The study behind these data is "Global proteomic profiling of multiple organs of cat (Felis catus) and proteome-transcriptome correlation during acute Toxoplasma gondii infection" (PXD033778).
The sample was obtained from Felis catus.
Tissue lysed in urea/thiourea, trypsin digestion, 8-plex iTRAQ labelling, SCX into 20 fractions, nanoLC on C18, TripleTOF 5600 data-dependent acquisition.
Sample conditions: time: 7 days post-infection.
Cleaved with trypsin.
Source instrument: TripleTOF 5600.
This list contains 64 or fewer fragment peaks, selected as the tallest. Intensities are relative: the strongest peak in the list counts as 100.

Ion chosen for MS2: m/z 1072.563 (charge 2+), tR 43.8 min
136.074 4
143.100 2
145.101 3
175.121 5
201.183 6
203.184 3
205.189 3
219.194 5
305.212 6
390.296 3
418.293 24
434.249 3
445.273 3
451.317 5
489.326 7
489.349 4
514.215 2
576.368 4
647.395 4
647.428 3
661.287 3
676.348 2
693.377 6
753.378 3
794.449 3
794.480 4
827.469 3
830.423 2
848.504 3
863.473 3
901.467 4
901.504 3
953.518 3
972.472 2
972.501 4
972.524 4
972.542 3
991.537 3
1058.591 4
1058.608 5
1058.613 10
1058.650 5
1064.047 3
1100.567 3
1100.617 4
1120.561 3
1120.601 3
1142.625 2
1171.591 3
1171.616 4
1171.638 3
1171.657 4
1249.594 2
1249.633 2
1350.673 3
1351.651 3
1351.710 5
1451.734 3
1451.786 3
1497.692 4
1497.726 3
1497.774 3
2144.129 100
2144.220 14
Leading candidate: [iTRAQ8plex]-LASAFTEEQAVLYNQR (99%)
Molecular formula: C88[13C]7H150N25[15N]O30
Monoisotopic mass: 2143.1216 Da
Intensity explained: 54%
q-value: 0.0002
Taxon: Felis catus
Measured neutral mass: 2143.111 Da
Order not shown by the fragments: A10-V11, L12-Q15
Labelled peaks:
ion	m/z
imm. Y	136.074
y1	175.121
cleaved tag	305.212
a1	390.296
b1	418.293
b2	489.326
b3	576.368
b4	647.395
y5-NH3	676.348
y5	693.377
b5	794.480
y7	863.473
y8	991.537
prec-NH3++	1064.047
y9	1120.561
y10	1249.633
y11	1350.673
b11	1451.786
y12	1497.726
prec	2144.129